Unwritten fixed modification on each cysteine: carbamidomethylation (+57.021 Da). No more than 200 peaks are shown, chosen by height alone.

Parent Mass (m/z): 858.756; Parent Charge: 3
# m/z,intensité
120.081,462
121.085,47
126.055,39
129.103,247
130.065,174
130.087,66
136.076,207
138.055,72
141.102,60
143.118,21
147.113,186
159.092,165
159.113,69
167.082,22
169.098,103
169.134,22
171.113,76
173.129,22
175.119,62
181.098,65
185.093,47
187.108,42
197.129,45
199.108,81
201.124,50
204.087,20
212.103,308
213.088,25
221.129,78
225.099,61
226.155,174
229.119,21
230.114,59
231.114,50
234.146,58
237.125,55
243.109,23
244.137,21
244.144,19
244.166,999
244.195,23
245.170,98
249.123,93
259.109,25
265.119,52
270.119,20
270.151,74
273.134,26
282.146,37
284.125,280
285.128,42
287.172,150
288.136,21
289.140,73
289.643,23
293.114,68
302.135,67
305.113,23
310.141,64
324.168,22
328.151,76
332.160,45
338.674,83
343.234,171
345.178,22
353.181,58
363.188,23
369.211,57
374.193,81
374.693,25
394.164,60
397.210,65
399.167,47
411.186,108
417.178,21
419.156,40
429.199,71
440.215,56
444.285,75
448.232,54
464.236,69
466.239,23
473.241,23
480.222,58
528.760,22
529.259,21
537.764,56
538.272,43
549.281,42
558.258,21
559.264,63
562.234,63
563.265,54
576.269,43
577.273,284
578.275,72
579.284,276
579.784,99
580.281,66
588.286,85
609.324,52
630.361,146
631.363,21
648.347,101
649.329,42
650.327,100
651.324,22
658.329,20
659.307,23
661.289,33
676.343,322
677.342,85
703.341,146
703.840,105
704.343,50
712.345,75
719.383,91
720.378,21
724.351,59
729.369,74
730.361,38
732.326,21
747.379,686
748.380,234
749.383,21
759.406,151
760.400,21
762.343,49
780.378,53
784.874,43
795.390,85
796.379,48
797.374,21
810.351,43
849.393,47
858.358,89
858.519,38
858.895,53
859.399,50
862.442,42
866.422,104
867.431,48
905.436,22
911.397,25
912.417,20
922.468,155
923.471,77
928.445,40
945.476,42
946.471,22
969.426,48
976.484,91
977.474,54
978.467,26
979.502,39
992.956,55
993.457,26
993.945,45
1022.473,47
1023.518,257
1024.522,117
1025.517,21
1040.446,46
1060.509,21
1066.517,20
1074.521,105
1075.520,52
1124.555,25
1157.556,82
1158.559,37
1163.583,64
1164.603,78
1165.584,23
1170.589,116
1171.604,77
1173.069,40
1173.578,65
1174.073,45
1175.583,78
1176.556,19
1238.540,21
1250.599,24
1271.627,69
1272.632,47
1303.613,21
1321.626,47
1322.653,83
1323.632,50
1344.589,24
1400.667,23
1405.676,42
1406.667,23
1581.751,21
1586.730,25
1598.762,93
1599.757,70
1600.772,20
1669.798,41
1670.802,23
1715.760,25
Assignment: [Carbamyl]-SVPPSASHVAPTETFTYEWTVPK
Reliability: probable, 90%
Modified residues: carbamylation on the N-terminus
Chemical formula: C118H172N28O37
Calculated mass: 2573.2438 Da
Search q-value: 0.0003
Protein match: Ceruloplasmin (CP, P00450)
Residues: 501-523
Precursor neutral mass: 2573.246 Da
Residues the ladder does not order: S1-V2, P4-V9, P11-T12
Fragment matches: 120.081 imm. F; 121.085 imm. F+i; 129.103 y1-H2O; 130.087 y1-NH3; 136.076 imm. Y; 147.113 y1; 159.092 imm. W; 212.103 b2-H2O; 226.155 y2-H2O; 230.114 b2; 244.166 y2; 245.170 y2+i; 282.146 int(PPS); 310.141 int(PTE-H2O); 324.168 int(SHV); 328.151 int(PTE); 343.234 y3; 353.181 int(PPSA); 369.211 int(VAPT); 394.164 int(TYE); 399.167 int(EWT-H2O); 417.178 int(EWT); 429.199 int(PTET); 440.215 int(PPSAS); 444.285 y4; 480.222 int(PSASH); 576.269 int(PTETF); 577.273 int(PPSASH); 578.275 int(PPSASH)+i; 630.361 y5; 631.363 y5+i; 759.406 y6; 922.468 y7; 923.471 y7+i; 976.484 b10; 1023.518 y8; 1024.522 y8+i; 1025.517 y8+2i; 1124.555 y20²⁺; 1170.589 y9; 1173.069 y21²⁺; 1173.578 y21²⁺+i; 1174.073 y21²⁺+2i; 1271.627 y10; 1272.632 y10+i; 1400.667 y11; 1581.751 y13-NH3; 1598.762 y13; 1599.757 y13+i; 1600.772 y13+2i; 1669.798 y14; 1670.802 y14+i

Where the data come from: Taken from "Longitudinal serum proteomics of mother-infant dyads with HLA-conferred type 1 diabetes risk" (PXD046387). The material is from Homo sapiens. Sample details: material: serum; clinical group: HLA-conferred type 1 diabetes risk. The enzyme used for digestion was trypsin. These are HCD spectra acquired on Q Exactive HF.